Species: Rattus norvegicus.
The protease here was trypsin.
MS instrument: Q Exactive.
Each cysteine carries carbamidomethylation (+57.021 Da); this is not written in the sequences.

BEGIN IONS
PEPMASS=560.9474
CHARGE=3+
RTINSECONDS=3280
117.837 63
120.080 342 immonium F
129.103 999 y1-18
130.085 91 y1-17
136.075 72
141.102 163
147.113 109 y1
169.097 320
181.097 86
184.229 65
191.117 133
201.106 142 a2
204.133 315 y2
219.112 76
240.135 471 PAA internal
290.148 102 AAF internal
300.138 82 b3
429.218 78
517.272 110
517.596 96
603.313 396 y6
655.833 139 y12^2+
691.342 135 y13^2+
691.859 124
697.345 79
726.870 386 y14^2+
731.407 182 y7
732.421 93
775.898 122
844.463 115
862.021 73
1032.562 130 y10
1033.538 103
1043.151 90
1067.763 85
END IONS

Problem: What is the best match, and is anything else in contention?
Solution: MPAAFMGMLKGDNLGK
Confidence: confident

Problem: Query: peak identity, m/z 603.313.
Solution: It is y6 at m/z 603.313: the last 6 residues (GDNLGK), charge 1+.

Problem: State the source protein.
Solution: Prostaglandin reductase 1 (Ptgr1, P97584), residues 309 to 324; the same sequence is also encoded elsewhere (other genes: 1).